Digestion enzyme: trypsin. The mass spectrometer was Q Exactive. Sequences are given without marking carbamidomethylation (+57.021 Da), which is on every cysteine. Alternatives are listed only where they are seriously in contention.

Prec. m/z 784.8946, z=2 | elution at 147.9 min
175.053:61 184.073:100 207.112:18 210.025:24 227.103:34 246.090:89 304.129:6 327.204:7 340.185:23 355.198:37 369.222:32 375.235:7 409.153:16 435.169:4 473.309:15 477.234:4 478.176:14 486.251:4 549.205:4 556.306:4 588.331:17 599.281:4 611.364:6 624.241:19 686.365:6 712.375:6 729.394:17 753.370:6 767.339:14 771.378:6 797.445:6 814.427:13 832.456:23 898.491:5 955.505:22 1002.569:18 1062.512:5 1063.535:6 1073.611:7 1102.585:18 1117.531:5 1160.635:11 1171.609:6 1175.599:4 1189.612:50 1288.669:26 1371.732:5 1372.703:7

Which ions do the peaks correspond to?
| m/z | ion |
|---|---|
| 246.090 | b2 |
| 175.053 | b1 |
| 832.456 | y7 |
| 624.241 | b6 |
| 1002.569 | y9 |
| 588.331 | y5 |
| 409.153 | b3 |
| 473.309 | y4 |
| 478.176 | b4-H2O |
| 1160.635 | y11 |
| 1073.611 | y10 |
| 327.204 | int NVL |
| 549.205 | b5-H2O |

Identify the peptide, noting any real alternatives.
{"[Carbamyl]-MAYSAGLMIDNVLK": "fairly high"}

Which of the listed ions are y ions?
y4, y5, y7, y9, y10 and y11.